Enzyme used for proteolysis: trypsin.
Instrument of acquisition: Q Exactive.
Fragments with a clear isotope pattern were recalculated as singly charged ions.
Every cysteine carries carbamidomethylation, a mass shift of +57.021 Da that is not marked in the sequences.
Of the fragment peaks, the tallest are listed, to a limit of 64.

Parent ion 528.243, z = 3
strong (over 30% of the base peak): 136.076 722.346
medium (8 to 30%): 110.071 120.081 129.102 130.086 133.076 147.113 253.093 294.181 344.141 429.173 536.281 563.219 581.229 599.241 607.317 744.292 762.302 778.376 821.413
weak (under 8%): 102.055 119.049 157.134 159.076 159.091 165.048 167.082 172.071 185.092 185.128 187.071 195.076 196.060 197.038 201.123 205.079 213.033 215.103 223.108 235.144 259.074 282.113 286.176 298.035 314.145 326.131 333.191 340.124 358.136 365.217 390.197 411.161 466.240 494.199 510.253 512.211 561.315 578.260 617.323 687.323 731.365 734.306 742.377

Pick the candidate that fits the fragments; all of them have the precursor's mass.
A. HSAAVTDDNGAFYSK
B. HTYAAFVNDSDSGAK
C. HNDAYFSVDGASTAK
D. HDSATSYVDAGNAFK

Candidate D: HDSATSYVDAGNAFK. Matched ions (b and y): 2 for A, 1 for B, 1 for C and 13 for D.

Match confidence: very strong, 99%
Assigned peaks: 110.07 = Imm-H | 120.08 = Imm-F | 129.10 = y1-18 | 130.09 = y1-17 | 136.08 = Imm-Y | 147.11 = y1 | 159.08 = int(SA) | 172.07 = int(GN) | 187.07 = int(DA) | 215.10 = int(VD) | 253.09 = b2 | 294.18 = y2 | 314.15 = int(AGNA) | 340.12 = b3 | 358.14 = int(DAGN) | 365.22 = y3 | 411.16 = b4 | 494.20 = b5-18 | 512.21 = b5 | 536.28 = y5 | 581.23 = b6-18 | 599.24 = b6 | 607.32 = y6 | 722.35 = y7 | 734.31 = a7 | 744.29 = b7-18 | 762.30 = b7 | 821.41 = y8